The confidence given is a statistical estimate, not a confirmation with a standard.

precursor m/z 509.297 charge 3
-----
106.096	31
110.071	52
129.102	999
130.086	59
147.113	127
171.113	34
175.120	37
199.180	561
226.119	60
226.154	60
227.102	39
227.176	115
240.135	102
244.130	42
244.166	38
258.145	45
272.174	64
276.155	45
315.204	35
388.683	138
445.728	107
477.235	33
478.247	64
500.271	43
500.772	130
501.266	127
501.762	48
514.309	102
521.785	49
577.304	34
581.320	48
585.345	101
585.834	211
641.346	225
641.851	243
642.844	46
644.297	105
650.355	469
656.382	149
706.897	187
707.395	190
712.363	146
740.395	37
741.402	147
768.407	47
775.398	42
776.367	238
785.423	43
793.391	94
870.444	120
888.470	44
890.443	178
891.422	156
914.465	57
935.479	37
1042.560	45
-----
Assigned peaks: 147.113: y1 +K | 244.166: y2 +P | 514.309: y4 +NR | 585.345: y5 +A | 656.382: y6 +A | 785.423: y7 +E | 914.465: y8 +E | 1042.560: y9 +K | 521.785: y9^2 | 585.834: y10^2 +K | 650.355: y11^2 +E | 706.897: y12^2 +I | 227.176: b2 +LI | 641.851: b11^2 | 129.102: y1-18 | 130.086: y1-17 | 226.154: y2-18 | 768.407: y7-17 | 641.346: y11-18^2 | 199.180: a2 | 240.135: int EK-18 | 258.145: int EK | 707.395: y12^2 M+1
Sequence: LIEKKEEAANRPK [99%]
Explained intensity: 62%
Bonds covered: 11 of 12
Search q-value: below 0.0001
Neutral mass: 1524.869 Da
Order taken from the database: N10-R11

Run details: The sample is from Nasonia vitripennis. The proteins were cleaved with trypsin. Spectra from Q Exactive HF.